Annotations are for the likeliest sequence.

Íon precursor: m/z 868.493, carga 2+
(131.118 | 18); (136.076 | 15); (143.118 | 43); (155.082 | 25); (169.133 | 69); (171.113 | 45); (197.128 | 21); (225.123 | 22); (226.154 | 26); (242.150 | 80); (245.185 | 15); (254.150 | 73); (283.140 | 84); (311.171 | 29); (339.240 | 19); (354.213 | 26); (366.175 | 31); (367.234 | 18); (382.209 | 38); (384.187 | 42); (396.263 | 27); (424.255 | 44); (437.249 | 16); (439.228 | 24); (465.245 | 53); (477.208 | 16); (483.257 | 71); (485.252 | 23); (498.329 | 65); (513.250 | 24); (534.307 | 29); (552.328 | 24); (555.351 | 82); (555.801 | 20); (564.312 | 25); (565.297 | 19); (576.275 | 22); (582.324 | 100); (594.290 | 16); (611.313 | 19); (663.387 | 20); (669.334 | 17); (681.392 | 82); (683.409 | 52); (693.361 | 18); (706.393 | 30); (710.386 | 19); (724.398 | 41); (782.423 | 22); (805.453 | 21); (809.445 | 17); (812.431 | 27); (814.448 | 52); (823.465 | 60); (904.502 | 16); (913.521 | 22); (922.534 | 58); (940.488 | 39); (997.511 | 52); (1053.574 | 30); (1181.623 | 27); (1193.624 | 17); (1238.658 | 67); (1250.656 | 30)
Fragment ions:
245.185 → y2
498.329 → y5
555.351 → y6
683.409 → y8
814.448 → y9
913.521 → y10
242.150 → b2
724.398 → b7
823.465 → b8
922.534 → b9
1053.574 → b10
1181.623 → b12
1238.658 → b13
225.123 → b2-NH3
706.393 → b7-H2O
805.453 → b8-H2O
254.150 → int GPV
283.140 → int QPG
311.171 → int GPVG
367.234 → int PVGL
384.187 → int PGQT
483.257 → int PGQTV
582.324 → int PGQTVV
Proposed sequence: IQPGQTVVVMGAGPVGLL
Conf.: fairly confident
Lower-ranked matches: none close
Monoisotopic mass: 1734.9702 Da; Share of listed intensity explained: 50%; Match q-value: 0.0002; Protein: L-arabinitol 4-dehydrogenase (SMACR_01577, A0A8S9A1I1); Location: 170-187; Observed mass: 1734.971 Da; Peptide ends: one end was not made by the enzyme; Stretches of unproven order: I1-Q2, P3-V7, G11-A12, P14-G16

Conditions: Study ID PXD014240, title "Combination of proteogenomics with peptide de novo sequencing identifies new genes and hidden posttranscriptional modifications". Sampled organism(s): Sordaria macrospora. Experimental condition: strain: R19027 (wild type); genotype: wild type; genome: PRJNA391581; material: mycelium; time: 7 days; medium: BMM liquid medium; method: trypsin digestion, pH 8. The proteins had been digested by trypsin.